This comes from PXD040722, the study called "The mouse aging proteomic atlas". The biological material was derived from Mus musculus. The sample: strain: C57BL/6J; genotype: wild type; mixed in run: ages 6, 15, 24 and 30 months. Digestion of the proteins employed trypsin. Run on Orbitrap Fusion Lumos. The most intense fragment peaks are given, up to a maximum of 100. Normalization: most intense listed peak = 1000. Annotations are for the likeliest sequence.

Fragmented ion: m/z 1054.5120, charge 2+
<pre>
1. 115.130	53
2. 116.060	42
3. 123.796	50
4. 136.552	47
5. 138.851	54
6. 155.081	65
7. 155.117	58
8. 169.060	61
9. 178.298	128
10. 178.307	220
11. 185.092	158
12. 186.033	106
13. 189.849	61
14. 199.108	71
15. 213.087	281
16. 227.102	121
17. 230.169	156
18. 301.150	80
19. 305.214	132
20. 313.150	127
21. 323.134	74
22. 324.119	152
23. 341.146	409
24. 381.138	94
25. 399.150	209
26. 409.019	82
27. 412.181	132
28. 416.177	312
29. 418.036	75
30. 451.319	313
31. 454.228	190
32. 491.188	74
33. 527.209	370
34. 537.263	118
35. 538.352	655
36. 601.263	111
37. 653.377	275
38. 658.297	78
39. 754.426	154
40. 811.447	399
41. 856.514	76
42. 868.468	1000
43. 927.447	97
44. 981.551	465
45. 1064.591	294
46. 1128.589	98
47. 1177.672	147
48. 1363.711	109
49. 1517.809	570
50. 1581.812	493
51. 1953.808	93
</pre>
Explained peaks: 451.319 is y1 +K[TMTpro] | 538.352 is y2 +S | 653.377 is y3 +D | 754.426 is y4 +T | 811.447 is y5 +G | 868.468 is y6 +G | 981.551 is y7 +L | 1128.589 is y8 +M[Oxidation] | 1581.812 is y13 | 213.087 is b2 +DP | 399.150 is b4 +EG | 527.209 is b5 +Q | 1064.591 is y8-64 | 1177.672 is y9-64 | 1517.809 is y13-64 | 324.119 is b3-18 | 381.138 is b4-18 | 185.092 is a2 | 155.081 is int PG | 199.108 is int PE-28 | 227.102 is int PE | 341.146 is int PGGE | 412.181 is int PEGQ | 454.228 is int PGGEL | 601.263 is int PGGELM[Oxidation] | 305.214 is whole tag
Proposed peptide: DPEGQPGGELM[Oxidation]LGGTDSK[TMTpro]
Probability correct: 0.90
Could also be: DPEGQP[Oxidation]GGELMLGGTDSK[TMTpro], 0.05
The peaks do not settle the modification site.
Mods: oxidation on M11 and a TMTpro tag on K18
Chemical formula: C81[13C]7H143N21[15N]2O34S
Mass error: +1.4 ppm
Bonds covered: 11 of 17
Neutral mass: 2107.009 Da
Residues the ladder does not order: D1-P2, E3-G4, P6-L10